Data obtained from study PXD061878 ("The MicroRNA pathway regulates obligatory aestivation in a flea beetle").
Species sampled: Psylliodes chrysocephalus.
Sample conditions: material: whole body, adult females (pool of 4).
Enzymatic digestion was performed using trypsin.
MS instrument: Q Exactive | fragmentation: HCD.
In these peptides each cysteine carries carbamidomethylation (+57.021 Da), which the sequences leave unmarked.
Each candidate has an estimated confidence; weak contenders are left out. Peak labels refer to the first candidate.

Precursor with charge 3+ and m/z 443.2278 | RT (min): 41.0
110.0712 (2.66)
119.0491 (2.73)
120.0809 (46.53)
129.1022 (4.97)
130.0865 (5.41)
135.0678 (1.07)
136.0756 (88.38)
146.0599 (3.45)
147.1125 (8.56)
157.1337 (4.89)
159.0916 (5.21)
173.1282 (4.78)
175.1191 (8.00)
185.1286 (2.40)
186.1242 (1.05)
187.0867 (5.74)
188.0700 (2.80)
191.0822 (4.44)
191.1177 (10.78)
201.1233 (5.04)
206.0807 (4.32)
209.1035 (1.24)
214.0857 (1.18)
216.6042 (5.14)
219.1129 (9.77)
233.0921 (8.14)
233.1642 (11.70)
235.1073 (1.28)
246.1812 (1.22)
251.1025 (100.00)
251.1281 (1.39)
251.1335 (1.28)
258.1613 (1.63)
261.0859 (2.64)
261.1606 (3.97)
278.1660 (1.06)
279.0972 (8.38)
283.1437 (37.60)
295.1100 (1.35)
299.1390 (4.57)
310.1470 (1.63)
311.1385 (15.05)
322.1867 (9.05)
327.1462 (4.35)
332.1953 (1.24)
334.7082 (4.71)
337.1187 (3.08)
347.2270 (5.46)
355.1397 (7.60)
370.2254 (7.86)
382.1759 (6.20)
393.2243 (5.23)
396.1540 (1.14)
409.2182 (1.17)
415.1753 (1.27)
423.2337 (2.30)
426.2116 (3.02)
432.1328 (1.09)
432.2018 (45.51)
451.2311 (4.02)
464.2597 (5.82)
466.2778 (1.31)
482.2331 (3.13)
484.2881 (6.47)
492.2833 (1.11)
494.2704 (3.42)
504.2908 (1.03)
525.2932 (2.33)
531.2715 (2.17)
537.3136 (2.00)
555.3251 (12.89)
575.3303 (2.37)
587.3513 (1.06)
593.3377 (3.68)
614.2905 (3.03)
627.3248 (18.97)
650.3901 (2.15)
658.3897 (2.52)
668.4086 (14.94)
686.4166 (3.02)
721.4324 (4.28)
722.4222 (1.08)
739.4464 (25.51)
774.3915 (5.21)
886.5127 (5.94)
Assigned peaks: 147.11 -> y1, 246.18 -> y2, 347.23 -> y3, 484.29 -> y4, 555.33 -> y5, 278.17 -> y5++, 668.41 -> y6, 334.71 -> y6++, 739.45 -> y7, 370.23 -> y7++, 886.51 -> y8, 525.29 -> y9++, 279.10 -> b2, 129.10 -> y1-H2O, 130.09 -> y1-NH3, 466.28 -> y4-H2O, 537.31 -> y5-H2O, 721.43 -> y7-H2O, 722.42 -> y7-NH3, 261.09 -> b2-H2O, 251.10 -> a2, 157.13 -> internal AL-CO, 173.13 -> internal TV-CO, 185.13 -> internal AL, 191.12 -> internal FA-CO, 201.12 -> internal TV, 209.10 -> internal AH, 219.11 -> internal FA, 283.14 -> internal YF-CO, 311.14 -> internal YF, 322.19 -> internal LAH, 332.20 -> internal FAL, 382.18 -> internal YFA, 393.22 -> internal ALAH, 409.22 -> internal AHTV, 423.23 -> internal LAHT, 110.07 -> imm H, 120.08 -> imm F, 136.08 -> imm Y
Suggested sequence: DYYFALAHTVK
Confidence: 99%
Next best: none
Matched intensity: 69% | Cleavages seen: 9 of 10 | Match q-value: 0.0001 | Source protein: Alpha-1,4 glucan phosphorylase (PSYICH_LOCUS817, A0A9P0CIF6) | Order not fixed by the main ion series: D1-Y2